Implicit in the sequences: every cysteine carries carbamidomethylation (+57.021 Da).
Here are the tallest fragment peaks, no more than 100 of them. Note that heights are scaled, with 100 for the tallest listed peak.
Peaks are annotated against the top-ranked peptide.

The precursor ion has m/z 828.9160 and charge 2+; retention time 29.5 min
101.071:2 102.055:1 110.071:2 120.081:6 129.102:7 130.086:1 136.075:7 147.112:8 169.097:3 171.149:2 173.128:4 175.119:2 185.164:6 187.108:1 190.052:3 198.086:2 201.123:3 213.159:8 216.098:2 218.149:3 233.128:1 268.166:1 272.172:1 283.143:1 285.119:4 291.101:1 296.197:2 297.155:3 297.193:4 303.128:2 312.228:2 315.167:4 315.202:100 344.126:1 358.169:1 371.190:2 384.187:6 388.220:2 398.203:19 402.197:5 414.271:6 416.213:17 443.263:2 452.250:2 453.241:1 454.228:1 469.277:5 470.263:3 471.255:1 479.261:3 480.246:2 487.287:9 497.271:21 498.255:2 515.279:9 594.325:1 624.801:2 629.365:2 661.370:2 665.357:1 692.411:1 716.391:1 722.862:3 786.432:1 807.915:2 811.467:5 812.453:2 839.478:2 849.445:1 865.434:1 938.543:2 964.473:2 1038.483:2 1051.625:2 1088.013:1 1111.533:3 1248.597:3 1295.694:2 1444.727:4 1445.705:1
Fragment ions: {"y(1)": 147.112, "y(6)": 692.411, "y(7)": 839.478, "y(8)": 938.543, "y(9)": 1051.625, "y(11)": 1295.694, "b(1)": 190.052, "b(2)": 291.101, "y(1)-H2O": 129.102, "y(1)-NH3": 130.086, "y(3)-NH3": 315.202, "b(3)-H2O": 344.126, "imm. E": 102.055, "imm. F": 120.081}
Leading candidate: [Acetyl]-M[Oxidation]TADELVFFVNGKK
Estimated probability: 0.99
Calculated mass: 1655.8229 Da
Matched intensity: 38%
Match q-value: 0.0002
Order taken from the database: D4-E5, F9-K13
Another precursor seems to contribute: VIVVGCENGLPVHFDESFITPR/3 at m/z 829.09, with y(1) 175.119, b(2) 213.159, y(2) 272.172, b(3) 312.228, y(7) 849.445, y(8) 964.473, y(9) 1111.533, y(10) 1248.597, y(12) 1444.727

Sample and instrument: Cleaved with trypsin. Source instrument: Orbitrap Exploris 480.